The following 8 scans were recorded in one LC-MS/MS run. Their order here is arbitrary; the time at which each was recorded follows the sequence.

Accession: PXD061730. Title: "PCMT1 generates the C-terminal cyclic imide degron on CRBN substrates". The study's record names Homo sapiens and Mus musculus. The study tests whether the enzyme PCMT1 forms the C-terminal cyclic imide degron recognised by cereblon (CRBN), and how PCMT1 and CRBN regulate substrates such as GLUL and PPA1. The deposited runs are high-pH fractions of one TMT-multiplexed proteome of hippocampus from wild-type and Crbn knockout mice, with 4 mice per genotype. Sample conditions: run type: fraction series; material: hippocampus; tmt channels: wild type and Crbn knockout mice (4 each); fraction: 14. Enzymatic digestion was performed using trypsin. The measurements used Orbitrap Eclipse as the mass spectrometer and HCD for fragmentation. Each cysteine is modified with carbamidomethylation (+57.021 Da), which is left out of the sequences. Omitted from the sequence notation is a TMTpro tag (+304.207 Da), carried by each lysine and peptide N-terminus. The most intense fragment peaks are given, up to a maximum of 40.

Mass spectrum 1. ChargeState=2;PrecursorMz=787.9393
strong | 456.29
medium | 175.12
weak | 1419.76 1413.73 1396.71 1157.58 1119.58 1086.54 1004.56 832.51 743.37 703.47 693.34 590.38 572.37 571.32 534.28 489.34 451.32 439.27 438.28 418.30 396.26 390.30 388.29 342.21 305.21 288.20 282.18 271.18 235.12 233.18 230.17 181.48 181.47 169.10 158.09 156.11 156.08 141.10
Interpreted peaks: 175.12 = y1, 288.20 = y2, 456.29 = y4, 571.32 = y5, 743.37 = y7, 1086.54 = y10, 1157.58 = y11, 418.30 = b1, 489.34 = b2, 590.38 = b3, 703.47 = b4, 832.51 = b5, 1004.56 = b7, 1119.58 = b8, 158.09 = y1-17, 271.18 = y2-17, 342.21 = y3-17, 438.28 = y4-18, 439.27 = y4-17, 572.37 = b3-18, 390.30 = a1, 141.10 = PA-28 internal, 169.10 = PA internal, 282.18 = PAL internal, 305.21 = tag ion
Top hit: LATIEGDDPALR, 99%
Eluted at 105.1 min

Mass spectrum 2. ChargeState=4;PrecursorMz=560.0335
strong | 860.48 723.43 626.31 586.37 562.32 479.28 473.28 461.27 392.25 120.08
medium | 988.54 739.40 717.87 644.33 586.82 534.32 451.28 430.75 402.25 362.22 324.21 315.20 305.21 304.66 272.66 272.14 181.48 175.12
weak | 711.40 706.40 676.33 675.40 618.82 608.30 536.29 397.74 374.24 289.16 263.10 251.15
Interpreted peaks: 175.12 = y1, 289.16 = y2, 402.25 = y3, 473.28 = y4, 586.37 = y5, 723.43 = y6, 362.22 = y6^2, 860.48 = y7, 430.75 = y7^2, 988.54 = y8, 618.82 = y10^2, 676.33 = y11^2, 392.25 = b1, 479.28 = b2, 626.31 = b3, 739.40 = b4, 272.14 = y2-17, 706.40 = y6-17, 586.82 = y10-64^2, 644.33 = y11-64^2, 461.27 = b2-18, 562.32 = b3-64, 608.30 = b3-18, 675.40 = b4-64, 451.28 = a2, 711.40 = a4, 251.15 = HL internal, 263.10 = FD internal, 120.08 = Imm-F, 305.21 = tag ion
Top hit: SSM(+15.99)LFDTM(+15.99)QHHLALNR, 99%
Eluted at 90.6 min

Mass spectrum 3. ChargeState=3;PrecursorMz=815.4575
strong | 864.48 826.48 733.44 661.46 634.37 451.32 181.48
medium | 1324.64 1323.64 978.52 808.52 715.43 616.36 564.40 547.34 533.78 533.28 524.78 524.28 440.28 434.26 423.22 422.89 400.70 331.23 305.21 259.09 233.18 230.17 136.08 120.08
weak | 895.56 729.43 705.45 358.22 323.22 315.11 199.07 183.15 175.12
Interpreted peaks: 451.32 = y1, 564.40 = y2, 661.46 = y3, 331.23 = y3^2, 808.52 = y4, 895.56 = y5, 434.26 = b1, 547.34 = b2, 634.37 = b3, 733.44 = b4, 864.48 = b5, 978.52 = b6, 1323.64 = b9, 616.36 = b3-18, 715.43 = b4-18, 705.45 = a4, 259.09 = EE internal, 120.08 = Imm-F, 305.21 = tag ion, 1324.64 = b9+i
Top hit: ELSVMNSEELISFPLK, 99%
Eluted at 157.4 min

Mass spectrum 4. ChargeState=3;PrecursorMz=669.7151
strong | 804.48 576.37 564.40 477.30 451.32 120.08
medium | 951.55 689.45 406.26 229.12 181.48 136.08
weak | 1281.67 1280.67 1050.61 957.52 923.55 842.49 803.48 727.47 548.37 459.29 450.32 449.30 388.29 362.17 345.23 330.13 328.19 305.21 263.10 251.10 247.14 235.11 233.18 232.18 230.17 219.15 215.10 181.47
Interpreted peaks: 451.32 = y1, 564.40 = y2, 727.47 = y3, 842.49 = y4, 957.52 = y5, 406.26 = b1, 477.30 = b2, 576.37 = b3, 689.45 = b4, 804.48 = b5, 951.55 = b6, 1050.61 = b7, 1280.67 = b9, 459.29 = b2-18, 449.30 = a2, 548.37 = a3, 923.55 = a6, 215.10 = VD internal, 219.15 = FV-28 internal, 229.12 = LD internal, 235.11 = DF-28 internal, 247.14 = FV internal, 263.10 = DF internal, 328.19 = VLD internal, 330.13 = VDD internal, 362.17 = DFV internal, 120.08 = Imm-F, 136.08 = Imm-Y, 305.21 = tag ion, 1281.67 = b9+i
Top hit: TAVLDFVDDYLK, 99%
Eluted at 161.5 min

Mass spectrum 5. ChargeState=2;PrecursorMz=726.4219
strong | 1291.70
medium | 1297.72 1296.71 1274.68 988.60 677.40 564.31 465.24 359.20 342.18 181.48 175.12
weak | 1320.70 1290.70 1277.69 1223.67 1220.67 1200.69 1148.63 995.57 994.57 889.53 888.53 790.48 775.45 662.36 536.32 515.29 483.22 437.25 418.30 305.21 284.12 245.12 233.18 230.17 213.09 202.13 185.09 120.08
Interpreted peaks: 175.12 = y1, 359.20 = y3, 515.29 = y5, 662.36 = y6, 775.45 = y7, 888.53 = y8, 465.24 = b1, 564.31 = b2, 677.40 = b3, 790.48 = b4, 994.57 = b6, 245.12 = y2-17, 342.18 = y3-17, 437.25 = a1, 536.32 = a2, 120.08 = Imm-F, 305.21 = tag ion
Top hit: CVLIFGVPSR, 99%
Eluted at 123.6 min

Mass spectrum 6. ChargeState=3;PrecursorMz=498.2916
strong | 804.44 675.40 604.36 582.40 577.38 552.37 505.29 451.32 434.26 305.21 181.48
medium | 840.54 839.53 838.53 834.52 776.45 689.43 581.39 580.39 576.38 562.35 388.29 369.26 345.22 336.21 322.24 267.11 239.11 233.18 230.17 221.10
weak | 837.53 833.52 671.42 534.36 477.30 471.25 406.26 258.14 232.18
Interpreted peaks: 451.32 = y1, 552.37 = y2, 689.43 = y3, 345.22 = y3^2, 434.26 = b1, 505.29 = b2, 604.36 = b3, 675.40 = b4, 804.44 = b5, 471.25 = b6^2, 534.36 = y2-18, 671.42 = y3-18, 336.21 = y3-18^2, 406.26 = a1, 477.30 = a2, 776.45 = a5, 221.10 = HT-18 internal, 239.11 = HT internal, 267.11 = EH internal, 305.21 = tag ion
Top hit: EAVAEHTK, 99%
Eluted at 56.0 min

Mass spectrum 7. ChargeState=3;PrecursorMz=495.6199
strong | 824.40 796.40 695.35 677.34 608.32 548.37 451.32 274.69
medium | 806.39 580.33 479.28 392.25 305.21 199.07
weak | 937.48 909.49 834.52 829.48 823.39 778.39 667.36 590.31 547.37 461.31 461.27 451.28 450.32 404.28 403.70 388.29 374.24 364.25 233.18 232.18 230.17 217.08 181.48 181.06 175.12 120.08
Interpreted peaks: 451.32 = y1, 548.37 = y2, 274.69 = y2^2, 392.25 = b1, 479.28 = b2, 608.32 = b3, 695.35 = b4, 824.40 = b5, 937.48 = b6, 461.27 = b2-18, 590.31 = b3-18, 677.34 = b4-18, 806.39 = b5-18, 364.25 = a1, 451.28 = a2, 580.33 = a3, 667.36 = a4, 796.40 = a5, 909.49 = a6, 199.07 = SE-18 internal, 217.08 = SE internal, 305.21 = tag ion
Top hit: SSESELPK, 99%
Eluted at 73.3 min

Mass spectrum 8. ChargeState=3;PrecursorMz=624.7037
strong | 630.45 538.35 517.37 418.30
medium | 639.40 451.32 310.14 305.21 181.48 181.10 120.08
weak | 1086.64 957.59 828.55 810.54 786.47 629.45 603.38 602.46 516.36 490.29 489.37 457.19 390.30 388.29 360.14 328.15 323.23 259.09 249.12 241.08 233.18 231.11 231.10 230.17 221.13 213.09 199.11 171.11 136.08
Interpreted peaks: 451.32 = y1, 538.35 = y2, 639.40 = y3, 786.47 = y4, 418.30 = b1, 517.37 = b2, 630.45 = b3, 828.55 = b5, 957.59 = b6, 1086.64 = b7, 810.54 = b5-18, 390.30 = a1, 489.37 = a2, 602.46 = a3, 171.11 = PT-28 internal, 181.10 = PT-18 internal, 199.11 = PT internal, 213.09 = TE-18 internal, 221.13 = FT-28 internal, 231.10 = TE internal, 231.11 = FT-18 internal, 241.08 = EE-18 internal, 249.12 = FT internal, 259.09 = EE internal, 310.14 = PTE-18 internal, 328.15 = PTE internal, 360.14 = TEE internal, 457.19 = PTEE internal, 120.08 = Imm-F, 305.21 = tag ion
Top hit: LVLPTEEFTSK, 99%
Eluted at 131.7 min